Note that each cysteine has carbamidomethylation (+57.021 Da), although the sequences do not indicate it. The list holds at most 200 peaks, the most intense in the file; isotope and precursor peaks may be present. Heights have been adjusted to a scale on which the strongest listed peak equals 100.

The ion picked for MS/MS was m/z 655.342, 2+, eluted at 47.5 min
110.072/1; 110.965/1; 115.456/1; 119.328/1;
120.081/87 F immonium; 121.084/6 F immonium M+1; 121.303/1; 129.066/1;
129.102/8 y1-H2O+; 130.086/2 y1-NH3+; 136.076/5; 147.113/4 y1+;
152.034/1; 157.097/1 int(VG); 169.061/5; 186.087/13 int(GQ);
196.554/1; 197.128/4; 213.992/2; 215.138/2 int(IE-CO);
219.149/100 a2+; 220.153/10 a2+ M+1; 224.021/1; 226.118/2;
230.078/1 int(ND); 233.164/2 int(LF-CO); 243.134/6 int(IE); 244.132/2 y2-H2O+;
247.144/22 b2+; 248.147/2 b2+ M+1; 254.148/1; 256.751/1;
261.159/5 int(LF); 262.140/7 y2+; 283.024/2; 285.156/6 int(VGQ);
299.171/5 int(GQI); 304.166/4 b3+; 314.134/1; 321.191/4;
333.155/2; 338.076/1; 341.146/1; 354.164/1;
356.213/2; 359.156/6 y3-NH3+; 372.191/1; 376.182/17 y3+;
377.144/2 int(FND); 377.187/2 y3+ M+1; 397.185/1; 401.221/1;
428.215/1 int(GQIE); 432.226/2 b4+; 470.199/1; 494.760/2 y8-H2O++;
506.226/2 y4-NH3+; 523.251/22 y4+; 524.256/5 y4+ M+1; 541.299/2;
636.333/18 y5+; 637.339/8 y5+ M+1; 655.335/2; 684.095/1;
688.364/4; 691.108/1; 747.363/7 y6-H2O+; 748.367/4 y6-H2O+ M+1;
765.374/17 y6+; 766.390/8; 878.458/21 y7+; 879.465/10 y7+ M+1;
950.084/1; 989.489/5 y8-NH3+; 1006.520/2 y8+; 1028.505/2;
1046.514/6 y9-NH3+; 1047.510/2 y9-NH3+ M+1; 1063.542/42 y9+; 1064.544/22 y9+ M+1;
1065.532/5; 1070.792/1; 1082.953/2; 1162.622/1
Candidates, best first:
#1 FVGQIELFNDK - high
Modifications: none
Molecular formula: C61H92N14O18
Share of listed intensity explained: 87%
Bonds covered: 9 of 10
Protein: Vacuolar protein sorting-associated protein 26A (VPS26A, O75436)
Position in protein: 72-82
Taxon: Homo sapiens
Residues whose order the peaks leave open: F1-V2

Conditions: The sample was obtained from Homo sapiens. Fragmentation technique: HCD.